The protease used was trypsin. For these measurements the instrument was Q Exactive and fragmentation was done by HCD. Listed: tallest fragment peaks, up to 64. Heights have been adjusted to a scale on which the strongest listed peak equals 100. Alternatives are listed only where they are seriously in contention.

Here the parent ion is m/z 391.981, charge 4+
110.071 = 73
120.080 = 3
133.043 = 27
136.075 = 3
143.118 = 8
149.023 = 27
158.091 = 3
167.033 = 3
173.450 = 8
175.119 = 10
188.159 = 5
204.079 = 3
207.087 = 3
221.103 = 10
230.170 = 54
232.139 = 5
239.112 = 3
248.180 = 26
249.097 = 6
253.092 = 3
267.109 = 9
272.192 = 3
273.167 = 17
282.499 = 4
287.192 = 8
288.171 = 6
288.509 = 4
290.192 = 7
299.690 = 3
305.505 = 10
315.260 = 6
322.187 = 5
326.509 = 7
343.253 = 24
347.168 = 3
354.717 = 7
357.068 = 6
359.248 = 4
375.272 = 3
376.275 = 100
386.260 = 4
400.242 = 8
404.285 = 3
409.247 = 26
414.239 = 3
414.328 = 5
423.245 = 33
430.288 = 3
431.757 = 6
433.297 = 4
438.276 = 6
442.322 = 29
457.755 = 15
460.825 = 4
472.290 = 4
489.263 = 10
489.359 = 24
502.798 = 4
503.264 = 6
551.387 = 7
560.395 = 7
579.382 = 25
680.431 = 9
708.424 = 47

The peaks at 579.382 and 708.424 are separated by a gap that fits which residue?
The match is glutamate (E): gap 129.042, residue mass 129.043.

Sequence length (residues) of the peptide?
9 residues.

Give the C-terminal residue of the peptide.
Lysine, K.

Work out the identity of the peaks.
H immonium 110.071, C(cam) immonium 133.043, intact tag 230.170, internal HE-CO 239.112, internal HE-H2O 249.097, internal HE 267.109, y3-NH3++ 272.192, b5+++ 282.499, b3++ 290.192, a1 315.260, b1 343.253, b4++ 354.717, y1-NH3 359.248, y1 376.275, b5-H2O++ 414.239, a2 414.328, b5++ 423.245, b2 442.322, y2 489.359, b6++ 503.264, a3 551.387, y3 560.395, b3 579.382, a4 680.431, b4 708.424

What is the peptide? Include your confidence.
(+229.16)-LVHEHC(+57.02)AIK(+229.16), probability 99%

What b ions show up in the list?
b1, b2, b3, b4, b5 and b6.

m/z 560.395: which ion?
Identity of m/z 560.395: y3 - the last 3 residues (AIK), charge 1+.